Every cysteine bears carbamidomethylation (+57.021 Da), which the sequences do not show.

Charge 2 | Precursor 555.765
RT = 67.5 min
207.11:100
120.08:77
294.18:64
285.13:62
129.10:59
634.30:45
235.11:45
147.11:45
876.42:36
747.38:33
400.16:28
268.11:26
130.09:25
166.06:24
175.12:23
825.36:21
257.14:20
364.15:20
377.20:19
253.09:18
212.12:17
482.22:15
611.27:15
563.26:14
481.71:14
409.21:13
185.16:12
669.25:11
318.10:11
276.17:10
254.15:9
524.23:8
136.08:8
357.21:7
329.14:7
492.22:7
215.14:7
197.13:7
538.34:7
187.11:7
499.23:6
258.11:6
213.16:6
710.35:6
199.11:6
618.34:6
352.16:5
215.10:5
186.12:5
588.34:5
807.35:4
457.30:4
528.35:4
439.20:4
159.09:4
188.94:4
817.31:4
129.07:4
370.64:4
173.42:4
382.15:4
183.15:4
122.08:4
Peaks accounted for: 175.12 is y1 +R; 377.20 is y3 +AM; 492.22 is y4 +D; 563.26 is y5 +A; 634.30 is y6 +A; 747.38 is y7 +I; 876.42 is y8 +E; 235.11 is b2 +SF; 364.15 is b3 +E; 207.11 is a2; 258.11 is internal AAD; 329.14 is internal AADA; 120.08 is F immonium
Peptide: SFEIAADAMR
Assignment confidence: 99%
Mods: none | Share of listed intensity explained: 39% | Cleavages seen: 7 of 9 | Source protein: Luciferase-like monooxygenase (Rmet_5936, Q1LAN1) | Protein positions: 324-333 | Order not fixed by the main ion series: S1-F2, A8-M9

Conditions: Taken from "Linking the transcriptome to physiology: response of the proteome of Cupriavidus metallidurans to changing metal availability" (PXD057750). The origin of the sample is Cupriavidus metallidurans CH34. Recorded for this sample: medium: Tris-buffered mineral salt medium with sodium gluconate. The peptides come from proteins digested with trypsin. Instrument: Orbitrap Exploris 480 (fragmentation by HCD).